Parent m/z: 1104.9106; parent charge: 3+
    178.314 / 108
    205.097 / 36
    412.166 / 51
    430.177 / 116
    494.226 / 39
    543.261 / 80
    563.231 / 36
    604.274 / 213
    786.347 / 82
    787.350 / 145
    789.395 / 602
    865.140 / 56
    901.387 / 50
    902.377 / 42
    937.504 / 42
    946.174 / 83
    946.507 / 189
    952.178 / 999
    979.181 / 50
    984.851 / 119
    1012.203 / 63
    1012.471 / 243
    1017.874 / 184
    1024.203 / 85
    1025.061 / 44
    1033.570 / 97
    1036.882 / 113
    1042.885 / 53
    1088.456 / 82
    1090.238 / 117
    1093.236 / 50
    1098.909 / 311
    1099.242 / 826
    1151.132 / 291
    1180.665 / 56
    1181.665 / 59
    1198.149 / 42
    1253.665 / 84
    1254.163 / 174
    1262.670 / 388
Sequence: IETDPANRDRRTPITVVKQGFEPPSFVGW
Posterior probability: 0.60
Alternatives: another sequence or form - 0.40
Measured neutral mass: 3311.710 Da
Peak labels: 1099.24 is parent-NH3^3, 789.40 is y7, 1262.67 is b22^2, 1098.91 is parent-H2O^3, 1151.13 is y20^2, 1012.47 is b9, 1254.16 is b22-NH3^2, 1024.20 is y27^3, 1253.67 is b22-H2O^2, 1198.15 is b21^2, 205.10 is y1

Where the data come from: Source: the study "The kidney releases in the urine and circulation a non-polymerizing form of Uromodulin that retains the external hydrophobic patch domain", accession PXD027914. Sample from Homo sapiens. Conditions of this sample: method: Orbitrap Fusion Lumos, chymotrypsin digest, EThcD. The protease here was chymotrypsin. Spectra were acquired by HCD fragmentation.